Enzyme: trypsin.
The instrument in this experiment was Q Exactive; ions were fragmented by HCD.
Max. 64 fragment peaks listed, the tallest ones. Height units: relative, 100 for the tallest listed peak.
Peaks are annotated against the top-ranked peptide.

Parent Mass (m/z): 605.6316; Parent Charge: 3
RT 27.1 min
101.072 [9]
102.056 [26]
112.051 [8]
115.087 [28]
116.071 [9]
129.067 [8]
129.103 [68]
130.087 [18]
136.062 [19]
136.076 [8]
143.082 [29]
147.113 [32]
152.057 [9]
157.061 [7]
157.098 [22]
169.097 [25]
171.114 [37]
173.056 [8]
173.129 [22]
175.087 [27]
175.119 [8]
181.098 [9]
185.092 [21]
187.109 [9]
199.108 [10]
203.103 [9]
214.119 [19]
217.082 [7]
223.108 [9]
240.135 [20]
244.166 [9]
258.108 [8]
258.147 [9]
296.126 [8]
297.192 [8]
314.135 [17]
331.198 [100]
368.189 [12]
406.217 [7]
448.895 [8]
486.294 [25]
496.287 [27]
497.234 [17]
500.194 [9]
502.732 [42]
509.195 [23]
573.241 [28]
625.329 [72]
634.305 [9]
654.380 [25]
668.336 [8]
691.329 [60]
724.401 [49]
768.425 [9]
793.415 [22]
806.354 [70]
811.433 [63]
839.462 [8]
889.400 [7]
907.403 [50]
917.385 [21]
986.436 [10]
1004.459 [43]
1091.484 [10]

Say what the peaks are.
147.113 y1 +K | 331.198 y3 +PS | 634.305 y6 +SSE | 691.329 y7 +G | 806.354 y8 +N[Deamidated] | 907.403 y9 +T | 1004.459 y10 +P | 502.732 y10++ | 1091.484 y11 +S | 297.192 b3 +KPA | 496.287 b5 +AQ | 625.329 b6 +E | 724.401 b7 +V | 811.433 b8 +S | 406.217 b8++ | 129.103 y1-H2O | 130.087 y1-NH3 | 157.098 y3-H2O++ | 889.400 y9-H2O | 986.436 y10-H2O | 240.135 b5-NH3++ | 793.415 b8-H2O | 115.087 AA-CO internal | 143.082 AA internal | 169.097 PA internal | 171.114 PT-CO internal | 173.056 N[Deamidated]G internal | 181.098 PT-H2O internal | 185.092 SP internal | 187.109 VS internal | 199.108 PT internal | 217.082 TN[Deamidated] internal | 258.108 QE internal | 296.126 PTN[Deamidated]-H2O internal | 314.135 PTN[Deamidated] internal | 497.234 PAAQE internal | 101.072 immonium Q | 102.056 immonium E

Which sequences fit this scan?
KPAAQEVSPTN[Deamidated]GSSEPSK - 0.99

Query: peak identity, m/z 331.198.
Identity of m/z 331.198: y3 - the last 3 residues (PSK), charge 1+.

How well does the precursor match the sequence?
Error +2.0 ppm vs. calculated m/z 605.6304.

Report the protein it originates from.
H/ACA ribonucleoprotein complex subunit 4 (Nop60B, O44081), residues 421 to 438; the same sequence is also encoded elsewhere (other genes: 1).

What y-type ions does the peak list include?
y1, y3, y6, y7, y8, y9, y10 and y11.